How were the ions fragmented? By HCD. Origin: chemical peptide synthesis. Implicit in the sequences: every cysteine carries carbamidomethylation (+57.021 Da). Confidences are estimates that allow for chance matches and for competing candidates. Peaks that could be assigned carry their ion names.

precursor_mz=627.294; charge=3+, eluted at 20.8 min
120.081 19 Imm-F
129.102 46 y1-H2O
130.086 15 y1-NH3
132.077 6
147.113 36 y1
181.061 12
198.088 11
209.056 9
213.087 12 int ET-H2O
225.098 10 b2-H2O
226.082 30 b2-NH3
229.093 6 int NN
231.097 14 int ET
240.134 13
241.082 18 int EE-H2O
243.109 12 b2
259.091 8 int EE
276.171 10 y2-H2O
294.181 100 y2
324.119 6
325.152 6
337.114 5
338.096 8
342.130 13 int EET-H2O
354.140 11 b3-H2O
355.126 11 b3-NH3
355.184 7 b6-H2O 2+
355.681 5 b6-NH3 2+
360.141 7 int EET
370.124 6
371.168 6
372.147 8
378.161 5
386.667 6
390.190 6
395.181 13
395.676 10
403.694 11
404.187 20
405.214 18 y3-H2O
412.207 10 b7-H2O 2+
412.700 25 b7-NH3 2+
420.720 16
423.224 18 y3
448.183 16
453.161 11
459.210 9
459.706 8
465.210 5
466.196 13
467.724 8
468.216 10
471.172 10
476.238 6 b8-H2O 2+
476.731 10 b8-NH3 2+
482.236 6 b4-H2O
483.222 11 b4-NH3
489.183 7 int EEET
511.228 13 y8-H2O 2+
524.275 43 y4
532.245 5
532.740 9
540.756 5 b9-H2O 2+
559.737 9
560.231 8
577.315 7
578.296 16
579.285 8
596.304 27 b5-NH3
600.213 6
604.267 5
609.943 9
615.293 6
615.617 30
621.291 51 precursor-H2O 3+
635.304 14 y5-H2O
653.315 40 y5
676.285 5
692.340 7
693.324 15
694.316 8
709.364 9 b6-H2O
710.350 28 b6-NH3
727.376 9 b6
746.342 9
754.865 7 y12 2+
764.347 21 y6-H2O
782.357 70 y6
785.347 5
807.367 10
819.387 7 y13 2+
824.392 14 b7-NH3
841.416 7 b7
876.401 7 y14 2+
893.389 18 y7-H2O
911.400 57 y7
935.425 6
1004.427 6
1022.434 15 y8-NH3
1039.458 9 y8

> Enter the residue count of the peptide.
It contains 15 residues.

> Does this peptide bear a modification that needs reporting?
No, none to report.

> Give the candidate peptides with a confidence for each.
QNEKLNNQEEETEFK, 0.99

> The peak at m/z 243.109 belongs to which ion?
At m/z 243.109: b2, corresponding to the first 2 residues (QN), charge 1+.

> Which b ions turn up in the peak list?
b2, b6 and b7.

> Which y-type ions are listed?
y1, y2, y3, y4, y5, y6, y7, y8, y12, y13 and y14.